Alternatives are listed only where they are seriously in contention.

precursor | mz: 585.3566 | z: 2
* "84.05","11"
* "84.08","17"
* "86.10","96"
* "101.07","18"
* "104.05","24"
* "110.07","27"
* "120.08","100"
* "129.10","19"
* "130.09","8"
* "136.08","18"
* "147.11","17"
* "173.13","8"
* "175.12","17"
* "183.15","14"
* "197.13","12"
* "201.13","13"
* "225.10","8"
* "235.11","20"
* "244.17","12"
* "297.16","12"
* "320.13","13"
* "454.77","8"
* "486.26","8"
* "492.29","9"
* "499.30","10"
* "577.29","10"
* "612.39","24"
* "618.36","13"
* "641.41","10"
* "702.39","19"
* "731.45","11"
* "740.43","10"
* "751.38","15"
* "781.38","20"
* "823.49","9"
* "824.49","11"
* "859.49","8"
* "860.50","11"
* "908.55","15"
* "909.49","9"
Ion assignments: y1 +K 147.11, y1-H2O 129.10, y1-NH3 130.09, b10-NH3 909.49, K-NH3 immonium 84.08, L/I immonium 86.10
Best match: STLNLVVAGAPK
Confidence: possible, 40%
Precursor neutral mass: 1168.699 Da

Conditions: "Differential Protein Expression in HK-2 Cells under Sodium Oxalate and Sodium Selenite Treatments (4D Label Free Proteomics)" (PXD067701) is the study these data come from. The sample was obtained from Homo sapiens. Sample conditions: strain: HK-2; material: cells; treatment: sodium oxalate. Proteolytic enzyme: trypsin. MS/MS on Q Exactive, fragmentation by HCD.